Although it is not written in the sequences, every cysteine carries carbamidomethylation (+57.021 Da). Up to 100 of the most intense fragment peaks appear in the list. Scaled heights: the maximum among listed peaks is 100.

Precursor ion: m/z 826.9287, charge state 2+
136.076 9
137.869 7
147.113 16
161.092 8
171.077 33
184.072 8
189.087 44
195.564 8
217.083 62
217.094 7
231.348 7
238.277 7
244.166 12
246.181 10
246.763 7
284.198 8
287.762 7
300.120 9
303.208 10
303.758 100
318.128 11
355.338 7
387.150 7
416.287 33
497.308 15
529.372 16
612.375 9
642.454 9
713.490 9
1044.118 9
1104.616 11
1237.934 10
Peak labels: 147.113 (y1 +K) | 246.181 (y2 +V) | 416.287 (y4 +GI) | 529.372 (y5 +L) | 642.454 (y6 +L) | 713.490 (y7 +A) | 1104.616 (y10 +FED) | 217.083 (b2 +SE) | 318.128 (b3 +T) | 300.120 (b3-H2O) | 387.150 (b4-H2O) | 189.087 (a2) | 284.198 (LLG internal)
Likeliest peptide: SETSGSFEDALLGIVK (99%)
Formula: C72H117N17O27
Monoisotopic mass: 1651.8305 Da
Precursor error: +7.5 ppm
Share of listed intensity explained: 47%
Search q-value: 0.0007
Measured neutral mass: 1651.843 Da
Residues whose order the peaks leave open: S1-E2, S4-S6, F7-D9, G13-I14

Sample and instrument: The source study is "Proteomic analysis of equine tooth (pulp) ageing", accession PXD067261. Organism of origin: Equus caballus. Sample conditions: material: dental pulp of cheek tooth; extract: guanidine hydrochloride extract. Peptides were generated by digestion with trypsin. Acquired on Q Exactive HF.